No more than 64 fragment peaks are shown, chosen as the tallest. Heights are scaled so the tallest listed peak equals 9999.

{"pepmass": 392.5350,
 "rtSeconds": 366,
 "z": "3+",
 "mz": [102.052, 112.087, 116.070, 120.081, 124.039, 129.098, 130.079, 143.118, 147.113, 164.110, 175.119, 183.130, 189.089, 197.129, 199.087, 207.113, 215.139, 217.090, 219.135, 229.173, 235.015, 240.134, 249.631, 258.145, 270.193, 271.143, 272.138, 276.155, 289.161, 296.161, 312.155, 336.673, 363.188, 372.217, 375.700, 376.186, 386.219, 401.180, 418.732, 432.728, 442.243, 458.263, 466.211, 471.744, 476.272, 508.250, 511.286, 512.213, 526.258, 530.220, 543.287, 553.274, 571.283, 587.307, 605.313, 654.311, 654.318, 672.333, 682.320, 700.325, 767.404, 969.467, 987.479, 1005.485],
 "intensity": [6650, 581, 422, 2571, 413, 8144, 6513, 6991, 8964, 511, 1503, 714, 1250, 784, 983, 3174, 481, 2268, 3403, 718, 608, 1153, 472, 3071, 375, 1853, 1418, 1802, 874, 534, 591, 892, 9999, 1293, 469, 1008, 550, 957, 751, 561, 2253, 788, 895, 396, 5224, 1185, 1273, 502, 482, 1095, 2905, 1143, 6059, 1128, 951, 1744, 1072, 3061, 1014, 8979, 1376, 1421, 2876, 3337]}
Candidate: GLRDEELSEK, near certain, 99%
Modifications: none
Elemental formula: C48H82N14O20
Calculated mass: 1174.5830 Da
Precursor error: +0.2 ppm
Intensity explained: 55%
Bonds covered: 8 of 9
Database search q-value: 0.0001
Neutral mass: 1174.583 Da
Order taken from the database: G1-L2
Explained peaks:
y1 147.11
y2 276.16
y3 363.19
y4 476.27
y5 605.31
y8 1005.49
b3²⁺ 164.11
b4 442.24
b5 571.28
b6 700.33
y2-H2O 258.15
y4-H2O 458.26
y5-H2O 587.31
y8-H2O 987.48
b5-H2O 553.27
b6-H2O 682.32
a2 143.12
a5 543.29
a6 672.33
int LR 270.19
int RD 272.14
int RDE 401.18
int RDEE 530.22
immonium R-NH3 112.09

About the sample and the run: The proteins had been digested by trypsin.